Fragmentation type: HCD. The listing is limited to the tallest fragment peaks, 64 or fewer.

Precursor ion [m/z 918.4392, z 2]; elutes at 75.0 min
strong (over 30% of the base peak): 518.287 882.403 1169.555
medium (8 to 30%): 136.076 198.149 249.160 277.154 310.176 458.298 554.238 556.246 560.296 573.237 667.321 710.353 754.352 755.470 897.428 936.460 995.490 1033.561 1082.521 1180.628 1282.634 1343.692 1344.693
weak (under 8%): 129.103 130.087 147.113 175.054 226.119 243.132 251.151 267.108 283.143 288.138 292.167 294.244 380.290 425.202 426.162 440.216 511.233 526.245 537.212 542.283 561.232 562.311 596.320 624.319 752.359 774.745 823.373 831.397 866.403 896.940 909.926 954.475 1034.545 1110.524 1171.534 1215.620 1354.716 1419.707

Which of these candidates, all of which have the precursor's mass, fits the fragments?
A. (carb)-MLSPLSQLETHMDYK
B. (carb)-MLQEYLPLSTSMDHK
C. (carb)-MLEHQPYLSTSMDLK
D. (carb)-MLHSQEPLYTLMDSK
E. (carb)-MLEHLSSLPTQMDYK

(carb)-MLEHLSSLPTQMDYK, option E. Matched b and y ions by option: 6 for A, 3 for B, 7 for C, 4 for D and 17 for E.

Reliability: 0.99
Peaks accounted for: 882.403 -> y7, 1169.555 -> y10, 1282.634 -> y11, 554.238 -> b4, 310.176 -> y2, 936.460 -> b8-H2O, 136.076 -> imm Y, 667.321 -> b5, 1082.521 -> y9, 754.352 -> b6, 995.490 -> y8, 710.353 -> y12²⁺, 556.246 -> y4, 573.237 -> int(PTQMD), 1419.707 -> y12, 954.475 -> b8, 175.054 -> b1, 129.103 -> y1-H2O, 909.926 -> prec-NH3²⁺, 526.245 -> a4, 425.202 -> y3, 288.138 -> b2, 823.373 -> b7-H2O, 267.108 -> int(EH), 147.113 -> y1, 251.151 -> int(HL), 292.167 -> y2-H2O, 130.087 -> y1-NH3, 243.132 -> int(LE)